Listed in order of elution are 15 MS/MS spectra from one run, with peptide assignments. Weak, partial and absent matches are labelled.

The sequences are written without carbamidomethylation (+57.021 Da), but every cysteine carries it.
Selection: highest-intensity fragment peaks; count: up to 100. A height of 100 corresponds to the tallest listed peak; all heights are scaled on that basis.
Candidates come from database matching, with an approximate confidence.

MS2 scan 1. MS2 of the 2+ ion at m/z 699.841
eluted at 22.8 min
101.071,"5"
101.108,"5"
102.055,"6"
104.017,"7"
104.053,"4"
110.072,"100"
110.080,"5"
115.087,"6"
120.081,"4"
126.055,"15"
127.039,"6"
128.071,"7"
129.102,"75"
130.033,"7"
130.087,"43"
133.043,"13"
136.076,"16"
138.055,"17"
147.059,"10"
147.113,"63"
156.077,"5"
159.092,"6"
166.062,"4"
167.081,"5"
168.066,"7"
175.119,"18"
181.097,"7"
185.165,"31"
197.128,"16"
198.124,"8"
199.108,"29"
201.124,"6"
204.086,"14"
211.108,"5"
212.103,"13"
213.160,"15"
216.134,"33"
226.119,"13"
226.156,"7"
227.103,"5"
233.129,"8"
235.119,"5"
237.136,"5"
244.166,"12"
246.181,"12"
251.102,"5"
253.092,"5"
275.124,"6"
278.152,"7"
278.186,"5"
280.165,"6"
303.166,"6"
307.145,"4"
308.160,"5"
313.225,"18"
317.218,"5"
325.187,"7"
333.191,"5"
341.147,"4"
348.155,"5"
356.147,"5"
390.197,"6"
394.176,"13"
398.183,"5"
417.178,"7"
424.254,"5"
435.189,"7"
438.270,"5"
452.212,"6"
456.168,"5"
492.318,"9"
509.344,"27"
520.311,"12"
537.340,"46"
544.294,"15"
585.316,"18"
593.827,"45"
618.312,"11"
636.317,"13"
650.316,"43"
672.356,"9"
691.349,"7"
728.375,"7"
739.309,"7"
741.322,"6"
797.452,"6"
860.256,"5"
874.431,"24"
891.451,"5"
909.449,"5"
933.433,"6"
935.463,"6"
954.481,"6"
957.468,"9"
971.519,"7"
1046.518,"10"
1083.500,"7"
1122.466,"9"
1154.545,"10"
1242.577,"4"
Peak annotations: none
Assignment: unassigned
Part of the spectrum fits: KPQICTPEEAVK/2 at m/z 700.37, with y1 (147.11), b2 (226.16), y2 (246.18), y3 (317.22), y6 (672.36), b6 (728.38), y8 (933.43), y9 (1046.52), b10 (1154.55)

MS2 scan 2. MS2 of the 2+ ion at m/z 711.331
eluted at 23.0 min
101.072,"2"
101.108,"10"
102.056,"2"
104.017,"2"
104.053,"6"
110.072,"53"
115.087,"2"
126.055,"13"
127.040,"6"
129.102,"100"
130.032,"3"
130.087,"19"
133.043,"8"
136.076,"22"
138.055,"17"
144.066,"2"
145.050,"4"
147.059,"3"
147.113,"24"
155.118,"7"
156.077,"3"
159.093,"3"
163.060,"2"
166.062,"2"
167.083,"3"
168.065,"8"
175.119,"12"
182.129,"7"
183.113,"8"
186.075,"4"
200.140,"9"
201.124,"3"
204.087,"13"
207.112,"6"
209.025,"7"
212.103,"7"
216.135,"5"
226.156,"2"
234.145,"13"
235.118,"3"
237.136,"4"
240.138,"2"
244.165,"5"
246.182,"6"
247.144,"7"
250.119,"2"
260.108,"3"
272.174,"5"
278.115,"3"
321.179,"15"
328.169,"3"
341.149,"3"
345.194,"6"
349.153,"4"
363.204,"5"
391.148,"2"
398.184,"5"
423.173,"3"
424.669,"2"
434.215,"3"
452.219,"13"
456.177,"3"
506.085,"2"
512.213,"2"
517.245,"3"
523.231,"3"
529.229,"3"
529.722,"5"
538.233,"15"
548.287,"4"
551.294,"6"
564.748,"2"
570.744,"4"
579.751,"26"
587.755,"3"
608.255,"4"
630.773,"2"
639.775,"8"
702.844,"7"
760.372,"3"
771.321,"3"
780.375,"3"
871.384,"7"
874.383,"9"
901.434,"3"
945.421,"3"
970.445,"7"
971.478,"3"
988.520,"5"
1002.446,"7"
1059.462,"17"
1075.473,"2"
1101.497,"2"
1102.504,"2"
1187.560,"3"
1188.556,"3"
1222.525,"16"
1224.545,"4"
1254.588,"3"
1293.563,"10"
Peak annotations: none
Assignment: unidentified

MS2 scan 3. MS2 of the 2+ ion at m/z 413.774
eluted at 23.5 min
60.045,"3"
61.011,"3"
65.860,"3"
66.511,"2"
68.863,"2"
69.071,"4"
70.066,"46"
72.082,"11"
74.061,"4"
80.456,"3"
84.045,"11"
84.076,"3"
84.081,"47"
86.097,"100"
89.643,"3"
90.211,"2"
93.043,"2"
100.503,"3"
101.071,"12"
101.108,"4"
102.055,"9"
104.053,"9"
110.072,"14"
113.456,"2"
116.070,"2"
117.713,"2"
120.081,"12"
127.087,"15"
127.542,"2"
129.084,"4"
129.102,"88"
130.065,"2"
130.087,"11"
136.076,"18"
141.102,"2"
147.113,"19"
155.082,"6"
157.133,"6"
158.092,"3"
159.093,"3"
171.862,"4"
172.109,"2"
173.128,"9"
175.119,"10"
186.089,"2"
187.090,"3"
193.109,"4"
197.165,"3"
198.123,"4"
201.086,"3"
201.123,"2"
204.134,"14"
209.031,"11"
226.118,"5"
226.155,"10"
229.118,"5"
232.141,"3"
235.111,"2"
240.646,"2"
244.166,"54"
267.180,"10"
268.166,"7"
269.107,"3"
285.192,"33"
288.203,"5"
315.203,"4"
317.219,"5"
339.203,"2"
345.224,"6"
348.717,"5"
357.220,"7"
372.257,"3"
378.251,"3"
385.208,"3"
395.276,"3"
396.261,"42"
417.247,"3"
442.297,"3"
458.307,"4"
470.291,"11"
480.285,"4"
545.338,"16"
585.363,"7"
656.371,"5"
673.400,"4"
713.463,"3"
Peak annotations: immonium P (70.07), immonium K-NH3 (84.08), immonium L/I (86.10), immonium K (101.11), y1-H2O (129.10), y1-NH3 (130.09), y1 (147.11), y2-H2O (226.16), y2 (244.17), b3-H2O (339.20), y6-NH3^2+ (348.72), b3 (357.22), b4 (470.29), y5 (585.36), y6 (713.46)
Assignment: IKDLIPK
Probability: 0.80
Alternative assignments: something else, probability 0.20

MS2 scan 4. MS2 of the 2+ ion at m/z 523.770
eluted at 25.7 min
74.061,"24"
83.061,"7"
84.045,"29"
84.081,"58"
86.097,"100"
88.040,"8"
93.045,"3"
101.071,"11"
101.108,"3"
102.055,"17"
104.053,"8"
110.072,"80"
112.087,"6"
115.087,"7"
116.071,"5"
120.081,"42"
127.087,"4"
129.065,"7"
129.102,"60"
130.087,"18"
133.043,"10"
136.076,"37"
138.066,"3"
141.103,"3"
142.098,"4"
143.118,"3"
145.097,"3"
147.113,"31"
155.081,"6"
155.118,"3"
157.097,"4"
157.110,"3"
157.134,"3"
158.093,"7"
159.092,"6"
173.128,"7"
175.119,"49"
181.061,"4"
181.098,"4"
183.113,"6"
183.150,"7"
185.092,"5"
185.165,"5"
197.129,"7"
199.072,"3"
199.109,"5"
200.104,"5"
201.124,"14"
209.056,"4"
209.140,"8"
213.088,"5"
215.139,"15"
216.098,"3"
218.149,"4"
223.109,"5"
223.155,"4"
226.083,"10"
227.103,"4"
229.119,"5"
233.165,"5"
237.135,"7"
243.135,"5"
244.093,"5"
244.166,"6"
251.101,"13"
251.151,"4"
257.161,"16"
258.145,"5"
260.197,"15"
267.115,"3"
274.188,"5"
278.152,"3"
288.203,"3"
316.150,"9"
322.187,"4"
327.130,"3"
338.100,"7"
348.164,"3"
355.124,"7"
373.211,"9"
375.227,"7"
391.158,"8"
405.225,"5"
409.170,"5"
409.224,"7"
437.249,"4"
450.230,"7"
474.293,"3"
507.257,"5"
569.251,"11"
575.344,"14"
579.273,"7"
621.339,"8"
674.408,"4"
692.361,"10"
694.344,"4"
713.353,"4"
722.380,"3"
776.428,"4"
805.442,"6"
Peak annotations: immonium T (74.06), immonium E-H2O (84.05), immonium K-NH3 (84.08), immonium L/I (86.10), immonium D (88.04), immonium K (101.11), a1 (102.06), y1-H2O (129.10), y1-NH3 (130.09), y1 (147.11), a2 (216.10), b2-H2O (226.08), b2 (244.09), y2 (260.20), internal TVD (316.15), b3-H2O (355.12), y3 (375.23), y4 (474.29), y5 (575.34), y6 (674.41)
Assignment: ENEVTVDLK
Probability: 0.95
PTMs: none; Elemental formula: C44H75N11O18; Explained intensity: 40%; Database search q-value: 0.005

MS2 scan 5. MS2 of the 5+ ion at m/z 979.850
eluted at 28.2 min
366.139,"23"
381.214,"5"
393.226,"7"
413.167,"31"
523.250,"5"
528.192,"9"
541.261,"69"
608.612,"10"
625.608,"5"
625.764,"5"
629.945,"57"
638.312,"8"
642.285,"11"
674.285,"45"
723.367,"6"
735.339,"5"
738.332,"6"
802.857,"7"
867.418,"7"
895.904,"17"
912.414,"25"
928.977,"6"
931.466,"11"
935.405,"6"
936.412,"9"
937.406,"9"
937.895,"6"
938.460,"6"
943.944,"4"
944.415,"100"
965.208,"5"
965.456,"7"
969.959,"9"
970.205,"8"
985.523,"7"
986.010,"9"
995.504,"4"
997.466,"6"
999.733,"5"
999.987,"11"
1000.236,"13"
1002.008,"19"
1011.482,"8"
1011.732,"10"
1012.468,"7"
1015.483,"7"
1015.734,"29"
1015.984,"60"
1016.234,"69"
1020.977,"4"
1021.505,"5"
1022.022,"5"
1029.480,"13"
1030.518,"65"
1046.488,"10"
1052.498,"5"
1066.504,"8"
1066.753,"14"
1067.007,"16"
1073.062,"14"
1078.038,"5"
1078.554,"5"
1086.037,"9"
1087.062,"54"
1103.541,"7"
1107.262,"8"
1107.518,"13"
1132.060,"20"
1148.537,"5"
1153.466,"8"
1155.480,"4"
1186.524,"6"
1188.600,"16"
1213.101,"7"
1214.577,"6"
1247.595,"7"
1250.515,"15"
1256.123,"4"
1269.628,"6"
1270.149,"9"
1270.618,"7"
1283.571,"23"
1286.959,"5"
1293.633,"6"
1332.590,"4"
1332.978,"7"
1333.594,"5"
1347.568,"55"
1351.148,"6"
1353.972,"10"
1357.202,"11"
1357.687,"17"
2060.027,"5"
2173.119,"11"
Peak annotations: none
Assignment: unidentified

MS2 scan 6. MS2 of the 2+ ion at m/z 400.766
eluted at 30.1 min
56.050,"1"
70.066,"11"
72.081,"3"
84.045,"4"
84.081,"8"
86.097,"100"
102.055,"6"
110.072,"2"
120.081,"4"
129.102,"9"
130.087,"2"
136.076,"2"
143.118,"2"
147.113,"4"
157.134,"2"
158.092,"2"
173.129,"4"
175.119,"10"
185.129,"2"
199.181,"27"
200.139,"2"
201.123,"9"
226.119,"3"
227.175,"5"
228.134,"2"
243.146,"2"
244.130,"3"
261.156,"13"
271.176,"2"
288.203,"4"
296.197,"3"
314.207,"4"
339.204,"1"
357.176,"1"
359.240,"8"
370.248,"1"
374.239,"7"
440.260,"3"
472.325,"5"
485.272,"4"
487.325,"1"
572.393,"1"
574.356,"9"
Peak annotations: immonium K-NH3 (84.08), immonium L/I (86.10), y1-H2O (129.10), y1-NH3 (130.09), y1 (147.11), internal LS-CO (173.13), a2 (199.18), internal LN-CO (200.14), internal LS (201.12), b2 (227.18), internal LN (228.13), y2-H2O (243.15), y2-NH3 (244.13), y2 (261.16), b3-H2O (296.20), b3 (314.21), y3 (374.24), y4 (487.33), y5 (574.36)
Assignment: LLSLLNK
Probability: 0.85
Alternative assignments: something else, probability 0.15
PTMs: none; Elemental formula: C37H69N9O10; Explained intensity: 72%; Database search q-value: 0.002

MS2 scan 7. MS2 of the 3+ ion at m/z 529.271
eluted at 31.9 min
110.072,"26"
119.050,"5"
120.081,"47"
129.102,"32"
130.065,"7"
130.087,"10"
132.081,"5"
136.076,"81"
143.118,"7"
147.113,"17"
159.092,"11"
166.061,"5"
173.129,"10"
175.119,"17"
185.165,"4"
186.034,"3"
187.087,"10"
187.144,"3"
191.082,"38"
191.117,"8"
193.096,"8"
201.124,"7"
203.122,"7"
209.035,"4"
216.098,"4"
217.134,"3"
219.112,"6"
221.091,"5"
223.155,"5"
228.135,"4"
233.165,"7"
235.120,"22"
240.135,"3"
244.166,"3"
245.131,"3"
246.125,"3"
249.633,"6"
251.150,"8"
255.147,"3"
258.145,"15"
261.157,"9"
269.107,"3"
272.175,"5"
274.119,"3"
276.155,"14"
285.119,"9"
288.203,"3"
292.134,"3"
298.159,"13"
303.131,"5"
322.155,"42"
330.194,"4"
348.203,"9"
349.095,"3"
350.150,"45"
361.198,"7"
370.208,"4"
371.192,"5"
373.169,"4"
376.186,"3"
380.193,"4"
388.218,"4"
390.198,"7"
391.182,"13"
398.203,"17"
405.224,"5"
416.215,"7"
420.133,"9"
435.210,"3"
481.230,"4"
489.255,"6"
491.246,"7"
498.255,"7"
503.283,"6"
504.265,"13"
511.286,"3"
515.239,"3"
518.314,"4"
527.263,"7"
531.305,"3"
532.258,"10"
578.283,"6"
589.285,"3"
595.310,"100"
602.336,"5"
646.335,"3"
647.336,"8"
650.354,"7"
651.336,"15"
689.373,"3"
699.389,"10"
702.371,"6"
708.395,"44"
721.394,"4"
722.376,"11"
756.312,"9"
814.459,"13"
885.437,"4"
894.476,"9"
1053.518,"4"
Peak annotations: none
Assignment: not identified

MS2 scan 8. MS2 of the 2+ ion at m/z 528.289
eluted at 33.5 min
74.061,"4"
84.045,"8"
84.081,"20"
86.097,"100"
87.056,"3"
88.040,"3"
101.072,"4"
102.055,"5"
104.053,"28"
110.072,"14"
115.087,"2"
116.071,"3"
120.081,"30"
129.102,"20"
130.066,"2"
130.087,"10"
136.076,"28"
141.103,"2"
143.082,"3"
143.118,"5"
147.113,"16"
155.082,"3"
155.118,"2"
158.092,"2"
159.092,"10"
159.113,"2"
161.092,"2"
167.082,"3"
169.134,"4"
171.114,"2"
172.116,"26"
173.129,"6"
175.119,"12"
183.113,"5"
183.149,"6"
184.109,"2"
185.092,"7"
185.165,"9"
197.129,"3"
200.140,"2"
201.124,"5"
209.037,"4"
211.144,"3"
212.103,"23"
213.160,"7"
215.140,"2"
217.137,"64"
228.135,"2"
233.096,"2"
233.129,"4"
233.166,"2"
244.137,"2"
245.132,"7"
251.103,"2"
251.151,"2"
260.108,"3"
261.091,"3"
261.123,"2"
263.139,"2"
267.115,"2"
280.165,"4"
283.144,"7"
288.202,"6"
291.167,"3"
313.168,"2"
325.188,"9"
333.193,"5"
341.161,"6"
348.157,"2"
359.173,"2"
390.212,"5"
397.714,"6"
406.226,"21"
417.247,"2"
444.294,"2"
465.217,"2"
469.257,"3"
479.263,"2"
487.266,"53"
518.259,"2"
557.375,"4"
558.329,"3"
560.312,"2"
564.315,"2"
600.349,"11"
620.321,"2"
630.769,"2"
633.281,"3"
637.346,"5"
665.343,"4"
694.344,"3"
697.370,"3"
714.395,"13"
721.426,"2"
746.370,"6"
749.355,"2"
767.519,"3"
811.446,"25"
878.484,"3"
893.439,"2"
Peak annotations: none
Assignment: unknown

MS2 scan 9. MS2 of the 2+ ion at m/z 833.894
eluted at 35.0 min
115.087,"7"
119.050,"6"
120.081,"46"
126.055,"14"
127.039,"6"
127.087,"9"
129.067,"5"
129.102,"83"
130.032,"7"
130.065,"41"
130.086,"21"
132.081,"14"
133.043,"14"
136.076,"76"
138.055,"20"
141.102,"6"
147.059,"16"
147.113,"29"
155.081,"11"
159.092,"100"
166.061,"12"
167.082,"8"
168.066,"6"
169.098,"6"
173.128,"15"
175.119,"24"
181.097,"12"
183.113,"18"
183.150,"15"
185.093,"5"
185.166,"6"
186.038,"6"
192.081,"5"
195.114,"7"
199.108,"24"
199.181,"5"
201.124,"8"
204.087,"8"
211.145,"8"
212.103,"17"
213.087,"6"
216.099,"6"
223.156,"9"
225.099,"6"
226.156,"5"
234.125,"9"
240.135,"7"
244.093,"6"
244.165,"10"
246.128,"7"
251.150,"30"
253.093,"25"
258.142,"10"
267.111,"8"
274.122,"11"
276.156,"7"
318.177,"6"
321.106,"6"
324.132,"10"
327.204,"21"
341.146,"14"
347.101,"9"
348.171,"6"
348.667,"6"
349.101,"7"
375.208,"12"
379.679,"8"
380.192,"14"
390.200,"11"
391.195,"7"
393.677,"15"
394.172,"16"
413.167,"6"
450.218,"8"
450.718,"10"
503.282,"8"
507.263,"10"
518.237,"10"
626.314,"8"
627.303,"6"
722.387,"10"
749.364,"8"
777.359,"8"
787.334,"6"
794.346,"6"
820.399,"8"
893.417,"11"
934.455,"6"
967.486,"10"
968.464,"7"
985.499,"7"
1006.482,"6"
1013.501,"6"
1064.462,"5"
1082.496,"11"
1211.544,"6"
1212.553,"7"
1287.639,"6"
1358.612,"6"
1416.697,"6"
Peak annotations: none
Assignment: no reliable match

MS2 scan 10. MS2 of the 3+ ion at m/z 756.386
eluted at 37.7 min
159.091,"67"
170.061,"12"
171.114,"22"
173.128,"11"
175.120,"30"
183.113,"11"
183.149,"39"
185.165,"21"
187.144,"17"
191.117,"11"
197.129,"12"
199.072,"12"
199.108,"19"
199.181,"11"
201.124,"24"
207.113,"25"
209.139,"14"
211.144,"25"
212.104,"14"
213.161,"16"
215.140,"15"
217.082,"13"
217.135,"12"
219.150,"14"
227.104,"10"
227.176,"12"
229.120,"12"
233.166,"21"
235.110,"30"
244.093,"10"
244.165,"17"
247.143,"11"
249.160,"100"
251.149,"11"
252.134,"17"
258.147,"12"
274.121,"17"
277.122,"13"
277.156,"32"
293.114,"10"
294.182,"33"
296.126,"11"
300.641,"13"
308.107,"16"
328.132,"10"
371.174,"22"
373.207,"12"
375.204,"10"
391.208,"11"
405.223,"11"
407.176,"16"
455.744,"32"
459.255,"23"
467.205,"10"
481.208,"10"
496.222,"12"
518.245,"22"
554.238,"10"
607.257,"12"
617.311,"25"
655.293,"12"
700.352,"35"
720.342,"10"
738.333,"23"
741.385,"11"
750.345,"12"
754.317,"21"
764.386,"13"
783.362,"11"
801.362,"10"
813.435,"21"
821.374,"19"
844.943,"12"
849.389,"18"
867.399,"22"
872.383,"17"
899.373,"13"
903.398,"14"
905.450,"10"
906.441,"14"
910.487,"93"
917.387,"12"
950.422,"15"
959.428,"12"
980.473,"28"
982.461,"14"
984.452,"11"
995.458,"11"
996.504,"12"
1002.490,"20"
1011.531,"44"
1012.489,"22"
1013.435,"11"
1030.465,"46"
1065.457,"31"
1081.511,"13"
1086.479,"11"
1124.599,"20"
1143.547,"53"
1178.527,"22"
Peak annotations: y3^2+ (197.13), a2 (249.16), b2 (277.16), y2 (294.18), internal PIC (371.17), internal CFV (407.18), y7^2+ (455.74), internal PICF (518.25), internal PICFV (617.31), y5 (700.35), internal PICFVF (764.39), b8 (801.36), y6 (813.44), b9 (872.38), y7 (910.49), b10 (959.43), y8 (1011.53), b11 (1030.47), y9 (1124.60), b12 (1143.55)
Assignment: LYESGGGHASAIITPICFVFK
Probability: 0.98
PTMs: only the fixed ones; Elemental formula: C105H159N25O29S; Explained intensity: 34%; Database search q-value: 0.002; From protein: alpha-mannosidase (M513_10446, A0A085LUL6); Location: 964-984; Taxon: Trichuris suis

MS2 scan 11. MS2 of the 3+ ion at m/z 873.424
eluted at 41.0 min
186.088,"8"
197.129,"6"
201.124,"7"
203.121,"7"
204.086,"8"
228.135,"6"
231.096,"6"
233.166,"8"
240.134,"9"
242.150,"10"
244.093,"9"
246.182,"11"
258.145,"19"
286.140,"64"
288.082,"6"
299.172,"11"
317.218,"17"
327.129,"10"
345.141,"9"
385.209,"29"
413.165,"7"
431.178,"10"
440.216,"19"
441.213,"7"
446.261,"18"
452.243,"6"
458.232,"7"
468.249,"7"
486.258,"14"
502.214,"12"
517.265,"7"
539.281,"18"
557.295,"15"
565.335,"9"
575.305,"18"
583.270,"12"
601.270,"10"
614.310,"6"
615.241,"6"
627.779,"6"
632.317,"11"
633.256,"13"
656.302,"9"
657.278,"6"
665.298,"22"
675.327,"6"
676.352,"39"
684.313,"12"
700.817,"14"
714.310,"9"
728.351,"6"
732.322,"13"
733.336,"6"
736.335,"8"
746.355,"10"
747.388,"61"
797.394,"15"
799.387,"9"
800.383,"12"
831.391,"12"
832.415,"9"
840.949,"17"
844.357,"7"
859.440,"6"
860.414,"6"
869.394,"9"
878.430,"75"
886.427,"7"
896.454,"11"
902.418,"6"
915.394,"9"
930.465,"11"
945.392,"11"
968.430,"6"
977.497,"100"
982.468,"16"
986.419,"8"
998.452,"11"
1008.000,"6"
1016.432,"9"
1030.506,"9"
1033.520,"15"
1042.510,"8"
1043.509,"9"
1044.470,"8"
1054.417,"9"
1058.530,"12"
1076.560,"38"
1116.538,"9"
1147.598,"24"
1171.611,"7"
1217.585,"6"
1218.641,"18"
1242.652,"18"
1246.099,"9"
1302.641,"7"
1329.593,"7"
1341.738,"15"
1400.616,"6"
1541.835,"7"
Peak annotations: none
Assignment: none found

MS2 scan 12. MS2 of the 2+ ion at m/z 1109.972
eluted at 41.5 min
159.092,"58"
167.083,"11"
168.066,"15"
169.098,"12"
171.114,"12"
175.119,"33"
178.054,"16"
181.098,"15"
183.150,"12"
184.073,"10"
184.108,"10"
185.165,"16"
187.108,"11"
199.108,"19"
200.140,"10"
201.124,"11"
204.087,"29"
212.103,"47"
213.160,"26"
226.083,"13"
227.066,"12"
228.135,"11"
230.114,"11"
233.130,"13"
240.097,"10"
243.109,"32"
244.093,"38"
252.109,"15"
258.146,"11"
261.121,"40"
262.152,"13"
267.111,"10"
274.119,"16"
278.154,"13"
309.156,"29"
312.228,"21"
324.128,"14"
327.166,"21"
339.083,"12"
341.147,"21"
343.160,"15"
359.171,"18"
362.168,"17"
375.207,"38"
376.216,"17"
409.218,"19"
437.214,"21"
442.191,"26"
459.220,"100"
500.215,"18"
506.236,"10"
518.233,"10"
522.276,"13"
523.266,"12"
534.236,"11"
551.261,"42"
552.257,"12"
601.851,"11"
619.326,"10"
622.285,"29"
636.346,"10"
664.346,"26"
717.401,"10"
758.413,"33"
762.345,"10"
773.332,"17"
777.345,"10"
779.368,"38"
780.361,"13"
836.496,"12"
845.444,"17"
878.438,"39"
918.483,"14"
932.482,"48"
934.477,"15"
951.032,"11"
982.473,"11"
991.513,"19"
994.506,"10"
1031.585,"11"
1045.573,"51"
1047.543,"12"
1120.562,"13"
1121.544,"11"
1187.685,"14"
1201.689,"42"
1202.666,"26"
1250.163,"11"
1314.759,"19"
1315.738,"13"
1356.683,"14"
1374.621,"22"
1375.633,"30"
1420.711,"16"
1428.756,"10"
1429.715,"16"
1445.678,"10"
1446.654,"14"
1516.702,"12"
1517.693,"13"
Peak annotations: none
Assignment: no peptide assigned

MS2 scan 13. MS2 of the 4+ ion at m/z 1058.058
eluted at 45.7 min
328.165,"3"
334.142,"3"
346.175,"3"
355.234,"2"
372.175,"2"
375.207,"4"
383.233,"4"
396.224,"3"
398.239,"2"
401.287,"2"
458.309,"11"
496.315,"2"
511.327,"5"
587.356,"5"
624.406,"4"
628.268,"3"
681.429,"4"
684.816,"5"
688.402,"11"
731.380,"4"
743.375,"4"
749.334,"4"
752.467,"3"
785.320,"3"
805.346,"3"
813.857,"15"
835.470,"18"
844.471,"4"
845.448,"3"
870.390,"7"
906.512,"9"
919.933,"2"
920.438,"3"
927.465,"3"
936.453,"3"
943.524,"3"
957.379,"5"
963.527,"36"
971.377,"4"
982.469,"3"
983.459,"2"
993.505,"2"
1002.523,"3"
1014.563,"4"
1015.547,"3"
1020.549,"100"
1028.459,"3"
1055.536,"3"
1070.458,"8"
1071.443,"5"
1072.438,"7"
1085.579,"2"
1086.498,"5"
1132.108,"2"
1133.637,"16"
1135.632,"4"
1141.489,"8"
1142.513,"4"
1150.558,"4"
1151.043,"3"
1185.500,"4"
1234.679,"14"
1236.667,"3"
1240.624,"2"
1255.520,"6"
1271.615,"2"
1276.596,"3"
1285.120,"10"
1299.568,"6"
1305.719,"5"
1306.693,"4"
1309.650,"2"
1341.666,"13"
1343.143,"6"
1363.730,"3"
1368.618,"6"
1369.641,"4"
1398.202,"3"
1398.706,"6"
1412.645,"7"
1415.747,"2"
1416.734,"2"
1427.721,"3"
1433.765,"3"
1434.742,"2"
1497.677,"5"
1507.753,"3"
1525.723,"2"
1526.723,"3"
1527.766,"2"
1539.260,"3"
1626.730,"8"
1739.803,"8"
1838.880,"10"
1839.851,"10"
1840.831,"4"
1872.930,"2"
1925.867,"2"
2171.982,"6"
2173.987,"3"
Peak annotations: none
Assignment: unidentified

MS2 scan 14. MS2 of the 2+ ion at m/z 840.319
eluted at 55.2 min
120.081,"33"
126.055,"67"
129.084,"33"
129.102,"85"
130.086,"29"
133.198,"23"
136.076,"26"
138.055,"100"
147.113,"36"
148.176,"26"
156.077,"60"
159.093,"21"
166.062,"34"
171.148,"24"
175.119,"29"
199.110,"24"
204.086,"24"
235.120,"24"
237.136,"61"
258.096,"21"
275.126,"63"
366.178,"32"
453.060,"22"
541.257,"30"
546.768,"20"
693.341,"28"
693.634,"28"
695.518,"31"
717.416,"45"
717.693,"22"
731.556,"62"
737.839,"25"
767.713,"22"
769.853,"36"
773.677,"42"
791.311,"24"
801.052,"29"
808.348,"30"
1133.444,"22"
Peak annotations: none
Assignment: none found

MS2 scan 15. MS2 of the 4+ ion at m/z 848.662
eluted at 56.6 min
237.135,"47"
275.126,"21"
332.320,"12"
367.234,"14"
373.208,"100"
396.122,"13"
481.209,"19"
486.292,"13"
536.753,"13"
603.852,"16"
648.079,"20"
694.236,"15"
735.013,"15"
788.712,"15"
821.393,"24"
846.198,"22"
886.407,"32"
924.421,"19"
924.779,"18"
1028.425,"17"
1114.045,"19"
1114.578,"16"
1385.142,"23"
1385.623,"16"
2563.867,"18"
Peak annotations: none
Assignment: unidentified

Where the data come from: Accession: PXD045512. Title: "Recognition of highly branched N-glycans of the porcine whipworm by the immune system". Species of origin: Trichuris suis. The study characterises N-glycans of the porcine whipworm Trichuris suis and tests their recognition by lectins, C-reactive protein and infected pig sera using a natural glycan microarray. The deposited LC-MS/MS run is a proteomic identification of a selected SDS-PAGE gel band from worm material. The protein sample was treated with trypsin for digestion. The data come from Q Exactive.